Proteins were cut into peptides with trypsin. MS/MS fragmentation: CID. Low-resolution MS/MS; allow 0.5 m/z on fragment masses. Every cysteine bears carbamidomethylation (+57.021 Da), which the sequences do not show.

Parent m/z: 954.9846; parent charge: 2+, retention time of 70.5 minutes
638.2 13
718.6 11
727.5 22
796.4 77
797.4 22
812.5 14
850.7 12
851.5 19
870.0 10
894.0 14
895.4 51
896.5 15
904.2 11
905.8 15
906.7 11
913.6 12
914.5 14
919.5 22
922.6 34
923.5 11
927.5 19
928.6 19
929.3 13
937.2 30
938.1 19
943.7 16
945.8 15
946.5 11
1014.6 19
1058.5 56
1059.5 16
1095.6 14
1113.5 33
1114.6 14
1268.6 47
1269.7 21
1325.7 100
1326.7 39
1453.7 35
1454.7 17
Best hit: GLDGIQGPIYVGTGCVFR (confidence 80%); else GLDGLQGPIYVGTGCVFR (confidence 15%)
The sequence fits with Ile and with Leu.
Fragment matches (top candidate): 1325.7 y12 | 796.4 y7 | 1058.5 y9 | 895.4 y8 | 1268.6 y11 | 1326.7 y12+i | 1453.7 y13 | 1113.5 b11 | 797.4 y7+i | 727.5 y13^2 | 1269.7 y11+i | 851.5 b9 | 1014.6 b10 | 1454.7 y13+i | 1059.5 y9+i | 896.5 y8+i | 945.8 prec-H2O^2 | 1114.6 b11+i | 1095.6 b11-H2O | 812.5 y15^2 | 638.2 y5 | 870.0 y16^2